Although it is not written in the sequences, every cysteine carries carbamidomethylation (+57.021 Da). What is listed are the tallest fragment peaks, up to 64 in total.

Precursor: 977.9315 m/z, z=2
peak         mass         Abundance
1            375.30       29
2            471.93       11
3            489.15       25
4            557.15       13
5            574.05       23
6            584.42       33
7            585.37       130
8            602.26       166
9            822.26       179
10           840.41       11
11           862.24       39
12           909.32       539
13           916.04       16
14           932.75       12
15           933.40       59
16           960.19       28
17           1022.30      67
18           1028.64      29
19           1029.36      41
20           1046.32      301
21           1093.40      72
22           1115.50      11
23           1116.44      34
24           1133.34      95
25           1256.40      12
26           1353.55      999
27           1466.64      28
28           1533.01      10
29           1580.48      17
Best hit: CDVNIPYAISPSTDCSR
Match probability: 0.99
Molecular formula: C80H127N23O30S2
Matched intensity: 96%
Bond coverage: 7 of 16
Measured neutral mass: 1953.848 Da
Fragment ions:
ion	m/z
y12	1353.55
y8	909.32
b9	1046.32
y7	822.26
b5	602.26
b5-NH3	585.37
b10	1133.34
y10	1093.40
y9	1022.30
b8	933.40
b9-NH3	1029.36
b7	862.24
b10-NH3	1116.44
b5-H2O	584.42
b9-H2O	1028.64
b3	375.30
y13	1466.64
b4	489.15
a5	574.05
b10-H2O	1115.50

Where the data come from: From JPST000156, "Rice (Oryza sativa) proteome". Taxon: Oryza sativa. Experimental condition: material: undifferentiated cultured cells; extract: tryptic digest; fraction: IEF fraction 1. The digest was prepared with trypsin. What were the spectra measured on? LTQ Orbitrap. Fragments were measured at unit resolution, so match them within 0.5 m/z.